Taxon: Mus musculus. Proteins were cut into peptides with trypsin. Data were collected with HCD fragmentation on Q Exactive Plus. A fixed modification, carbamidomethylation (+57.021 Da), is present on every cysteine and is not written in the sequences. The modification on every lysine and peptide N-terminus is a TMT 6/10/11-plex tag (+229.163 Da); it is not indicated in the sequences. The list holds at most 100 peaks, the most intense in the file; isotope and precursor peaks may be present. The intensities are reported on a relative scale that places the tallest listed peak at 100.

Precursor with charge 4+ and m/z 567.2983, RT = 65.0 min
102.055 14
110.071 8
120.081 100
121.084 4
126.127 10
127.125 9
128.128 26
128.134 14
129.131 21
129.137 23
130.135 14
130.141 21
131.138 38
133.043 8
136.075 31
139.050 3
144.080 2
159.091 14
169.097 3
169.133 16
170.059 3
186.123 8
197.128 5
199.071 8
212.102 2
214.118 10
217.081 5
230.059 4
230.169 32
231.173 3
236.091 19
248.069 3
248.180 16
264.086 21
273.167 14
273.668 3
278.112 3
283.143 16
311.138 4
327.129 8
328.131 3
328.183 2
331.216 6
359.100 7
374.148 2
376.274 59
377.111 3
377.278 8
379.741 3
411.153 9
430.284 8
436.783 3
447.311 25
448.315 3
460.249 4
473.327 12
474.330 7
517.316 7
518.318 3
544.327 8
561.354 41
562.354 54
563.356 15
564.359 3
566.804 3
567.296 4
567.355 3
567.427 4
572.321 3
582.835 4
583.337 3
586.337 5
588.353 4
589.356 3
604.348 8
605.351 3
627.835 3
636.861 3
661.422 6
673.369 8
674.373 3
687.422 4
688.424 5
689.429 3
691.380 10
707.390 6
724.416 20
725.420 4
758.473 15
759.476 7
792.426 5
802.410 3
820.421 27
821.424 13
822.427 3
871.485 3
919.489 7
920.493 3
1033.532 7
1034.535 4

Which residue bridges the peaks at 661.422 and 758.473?
Observed difference: 97.051. Matching residue: proline (P). Residue mass: 97.053.

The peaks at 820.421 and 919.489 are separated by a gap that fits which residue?
The step is 99.068; valine (V) has residue mass 99.068 and matches it.

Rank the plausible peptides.
TVSSSEVNVCSEPVWK (confidence 99%)

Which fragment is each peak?
immonium E: 102.055
reporter: 126.127
reporter: 127.125
reporter: 128.128
reporter: 128.134
reporter: 129.131
reporter: 129.137
reporter: 130.135
reporter: 130.141
reporter: 131.138
immonium C(cam): 133.043
immonium W: 159.091
intact tag: 230.169
intact tag iso1: 231.173
y2-NH3 2+: 273.167
y2-NH3 2+ iso1: 273.668
b1: 331.216
internal CSE-H2O: 359.100
internal NVC: 374.148
y1: 376.274
internal CSE: 377.111
y1 iso1: 377.278
y4 2+: 379.741
b2: 430.284
b3: 517.316
b3 iso1: 518.318
y2: 562.354
y2 iso1: 563.356
y2 iso2: 564.359
parent 4+: 567.296
b4-H2O: 586.337
b4: 604.348
b4 iso1: 605.351
y3: 661.422
b5-H2O: 673.369
b5-H2O iso1: 674.373
b5: 691.380
y4: 758.473
y4 iso1: 759.476
a6: 792.426
b6-H2O: 802.410
b6: 820.421
b6 iso1: 821.424
b6 iso2: 822.427
b7: 919.489
b7 iso1: 920.493
b8: 1033.532
b8 iso1: 1034.535